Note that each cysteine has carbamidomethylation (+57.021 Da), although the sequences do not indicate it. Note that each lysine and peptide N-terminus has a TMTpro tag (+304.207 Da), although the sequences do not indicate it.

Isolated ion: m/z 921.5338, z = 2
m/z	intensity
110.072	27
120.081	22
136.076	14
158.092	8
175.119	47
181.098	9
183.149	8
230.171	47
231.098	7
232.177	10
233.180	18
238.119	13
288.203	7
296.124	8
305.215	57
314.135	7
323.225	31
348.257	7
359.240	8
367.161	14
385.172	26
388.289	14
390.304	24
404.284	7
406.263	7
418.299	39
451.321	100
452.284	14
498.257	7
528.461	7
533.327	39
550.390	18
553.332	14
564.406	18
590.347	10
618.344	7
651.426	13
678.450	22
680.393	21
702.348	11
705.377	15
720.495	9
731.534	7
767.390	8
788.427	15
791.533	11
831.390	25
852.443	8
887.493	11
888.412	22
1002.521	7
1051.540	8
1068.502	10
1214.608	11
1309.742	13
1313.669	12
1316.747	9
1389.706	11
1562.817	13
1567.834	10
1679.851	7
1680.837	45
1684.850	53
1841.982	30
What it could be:
* LN(+0.98)GDFAQLNLK, 99%
Modifications: deamidation on N2; Formula: C71[13C]14H138N16[15N]4O24; Monoisotopic mass: 1841.0544 Da; Error: -0.7 ppm; Bond coverage: 9 of 10; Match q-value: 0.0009; Taxon: Homo sapiens; Measured neutral mass: 1841.053 Da; Order taken from the database: A6-Q7
Fragment ions:
- y1, 451.32
- y2, 564.41
- y3, 678.45
- y4, 791.53
- y9, 1309.74
- b1, 418.30
- b2, 533.33
- b3, 590.35
- b4, 705.38
- b5, 852.44
- b7, 1051.54
- a1, 390.30
- Imm-F, 120.08
- whole tag, 305.22

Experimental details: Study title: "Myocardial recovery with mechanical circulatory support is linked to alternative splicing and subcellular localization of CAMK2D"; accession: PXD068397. The sample was prepared from Homo sapiens. Heart tissue reduced/alkylated (TCEP, chloroacetamide), SP3 Lys-C/trypsin digestion, TiO2 then Fe-NTA phosphopeptide enrichment, TMTpro labelling, high-pH reversed-phase fractionation into 12 fractions, nanoLC C18 on Q Exactive HF-X, DDA top15 HCD. Digestion of the proteins employed trypsin. Tandem mass spectra were obtained on Q Exactive HF-X. Processing: isotope clusters collapsed and converted to charge 1; other peaks left as measured.